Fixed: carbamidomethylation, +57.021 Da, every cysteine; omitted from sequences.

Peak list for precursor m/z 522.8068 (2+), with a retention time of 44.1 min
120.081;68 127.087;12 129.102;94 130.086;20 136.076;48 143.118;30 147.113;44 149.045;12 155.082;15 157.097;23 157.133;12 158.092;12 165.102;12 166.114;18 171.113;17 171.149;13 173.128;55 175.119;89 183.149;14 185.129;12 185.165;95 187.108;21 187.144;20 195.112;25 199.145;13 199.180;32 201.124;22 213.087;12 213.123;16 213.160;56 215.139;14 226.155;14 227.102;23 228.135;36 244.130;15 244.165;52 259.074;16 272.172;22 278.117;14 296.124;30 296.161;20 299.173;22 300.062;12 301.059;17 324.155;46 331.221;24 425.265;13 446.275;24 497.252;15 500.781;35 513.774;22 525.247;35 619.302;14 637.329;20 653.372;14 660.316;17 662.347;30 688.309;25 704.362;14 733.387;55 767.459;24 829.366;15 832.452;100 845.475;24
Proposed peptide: VIVATDLASR
Certainty: 99%
PTMs: none
Molecular formula: C45H81N13O15
Calculated mass: 1043.5975 Da
Precursor mass error: +1.5 ppm
Share of listed intensity explained: 26%
Measured neutral mass: 1043.599 Da
Labelled peaks:
175.119 y1
446.275 y4
662.347 y6
733.387 y7
832.452 y8
213.160 b2
158.092 y1-17
185.165 a2

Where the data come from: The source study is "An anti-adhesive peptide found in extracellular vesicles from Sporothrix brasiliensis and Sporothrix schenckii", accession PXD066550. The biological material was derived from Sporothrix sp. Digestion: trypsin. Peptides were fragmented with HCD and the spectra were recorded on Orbitrap Exploris 480.